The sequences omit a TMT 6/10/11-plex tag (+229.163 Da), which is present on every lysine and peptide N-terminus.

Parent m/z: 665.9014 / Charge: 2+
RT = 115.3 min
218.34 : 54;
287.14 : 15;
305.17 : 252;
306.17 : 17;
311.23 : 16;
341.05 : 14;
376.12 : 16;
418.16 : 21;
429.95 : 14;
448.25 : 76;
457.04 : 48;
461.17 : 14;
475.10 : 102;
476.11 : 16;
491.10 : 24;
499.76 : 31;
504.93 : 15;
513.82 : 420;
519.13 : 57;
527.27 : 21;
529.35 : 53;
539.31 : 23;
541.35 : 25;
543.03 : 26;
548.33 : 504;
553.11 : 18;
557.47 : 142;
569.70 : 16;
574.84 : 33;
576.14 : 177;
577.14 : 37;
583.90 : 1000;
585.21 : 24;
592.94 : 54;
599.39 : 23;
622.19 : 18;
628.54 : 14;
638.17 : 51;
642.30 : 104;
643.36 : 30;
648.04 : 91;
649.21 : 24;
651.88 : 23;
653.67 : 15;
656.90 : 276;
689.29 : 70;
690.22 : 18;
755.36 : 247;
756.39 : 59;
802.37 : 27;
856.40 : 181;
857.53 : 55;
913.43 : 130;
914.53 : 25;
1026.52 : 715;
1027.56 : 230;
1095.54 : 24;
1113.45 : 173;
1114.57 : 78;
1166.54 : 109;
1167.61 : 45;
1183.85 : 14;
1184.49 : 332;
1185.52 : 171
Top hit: WLLLTGISAQ (confidence 0.99)
PTMs: only the fixed ones
Molecular formula: C60[13C]4H104N13[15N]O16
Theoretical neutral mass: 1329.7859 Da
Mass error: +1.7 ppm
Intensity explained: 56%
Bonds covered: 8 of 9
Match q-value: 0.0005
From protein: Clathrin heavy chain 1 (CLTC, Q00610)
Protein's organism: Homo sapiens
Measured neutral mass: 1329.788 Da
Explained peaks:
1026.52  b7
1184.49  b9
656.90  prec-H2O²⁺
305.17  y3
755.36  b4
1027.56  b7+i
856.40  b5
576.14  y6
1113.45  b8
1185.52  b9+i
913.43  b6
1166.54  b9-H2O
642.30  b3
475.10  y5
1114.57  b8+i
689.29  y7
756.39  b4+i
857.53  b5+i
529.35  b2
457.04  y5-H2O
577.14  y6+i
643.36  b3+i
802.37  y8
914.53  b6+i
1095.54  b8-H2O
418.16  y4
690.22  y7+i
476.11  y5+i

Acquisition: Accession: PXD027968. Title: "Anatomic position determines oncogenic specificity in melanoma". This sample is of Homo sapiens origin. Recorded for this sample: strain: WM3918; material: melanoma cells; genotype: CRKL overexpression; extract: anti-V5 immunoprecipitation; multiplexed groups: V5-tagged CRKL bait (6 replicates) and untagged CRKL control (5 replicates). Peptides were produced with trypsin as the protease. Recorded with CID fragmentation (instrument: Orbitrap Fusion Lumos). Fragments were measured at unit resolution, so match them within 0.5 m/z.